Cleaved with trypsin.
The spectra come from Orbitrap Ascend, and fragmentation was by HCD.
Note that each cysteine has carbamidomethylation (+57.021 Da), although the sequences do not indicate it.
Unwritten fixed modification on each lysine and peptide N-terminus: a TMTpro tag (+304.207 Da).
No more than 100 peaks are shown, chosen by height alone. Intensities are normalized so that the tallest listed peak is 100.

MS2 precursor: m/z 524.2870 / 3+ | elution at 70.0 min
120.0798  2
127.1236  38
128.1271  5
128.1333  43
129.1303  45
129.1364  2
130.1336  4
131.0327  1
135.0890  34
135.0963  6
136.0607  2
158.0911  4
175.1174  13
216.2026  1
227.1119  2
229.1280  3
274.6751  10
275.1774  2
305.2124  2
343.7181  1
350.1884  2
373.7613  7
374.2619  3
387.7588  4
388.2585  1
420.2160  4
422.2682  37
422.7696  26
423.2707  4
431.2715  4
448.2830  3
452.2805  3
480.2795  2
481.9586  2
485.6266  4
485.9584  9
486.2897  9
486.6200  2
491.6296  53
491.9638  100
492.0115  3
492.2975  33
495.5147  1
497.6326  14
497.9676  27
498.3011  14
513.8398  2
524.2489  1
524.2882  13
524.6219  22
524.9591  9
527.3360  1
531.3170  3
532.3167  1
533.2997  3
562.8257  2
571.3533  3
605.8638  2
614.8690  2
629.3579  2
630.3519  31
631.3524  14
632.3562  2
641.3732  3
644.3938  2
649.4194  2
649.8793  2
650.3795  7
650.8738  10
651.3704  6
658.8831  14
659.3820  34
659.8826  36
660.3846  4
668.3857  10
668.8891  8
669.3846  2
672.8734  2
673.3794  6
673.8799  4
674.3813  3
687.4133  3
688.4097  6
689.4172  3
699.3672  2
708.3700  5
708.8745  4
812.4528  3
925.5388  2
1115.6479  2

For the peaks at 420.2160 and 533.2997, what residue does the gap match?
The two peaks differ by 113.0837; this matches leucine or isoleucine (L/I), residue mass 113.0841.

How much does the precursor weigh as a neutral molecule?
1569.839 Da. Working: subtract the proton mass 1.00728 from the m/z, then multiply by 3.

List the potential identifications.
SRLLS[Phospho]PLSSAR
Assignment confidence: confident, 99%
Other contenders: nothing close

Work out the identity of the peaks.
y1 175.12; y4 420.22; y5 533.30; y6 630.35; b2(2+) 274.68; b4(2+) 387.76; y1-NH3 158.09; y2-NH3 229.13; y7-H3PO4 699.37; y7-H3PO4(2+) 350.19; y8-H3PO4 812.45; y9-H3PO4 925.54; b2-NH3 531.32; b3-NH3 644.39; b5-H3PO4(2+) 422.27; b7-H3PO4(2+) 527.34; b10-H3PO4(2+) 649.88; prec-H3PO4(3+) 491.63; prec(3+) 524.29; whole tag 305.21; reporter ion 127.12; reporter ion 128.13; reporter ion 128.13; reporter ion 129.13; reporter ion 129.14; reporter ion 130.13; b2(2+) 13C 275.18; b4(2+) 13C 388.26; b5-H3PO4(2+) 13C 422.77; b5-H3PO4(2+) 13C2 423.27; prec(3+) 13C 524.62; prec(3+) 13C2 524.96; b2-NH3 13C 532.32; y6 13C 631.35; y6 13C2 632.36

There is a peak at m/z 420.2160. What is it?
m/z 420.2160 = y4; the last 4 residues (SSAR), charge 1+.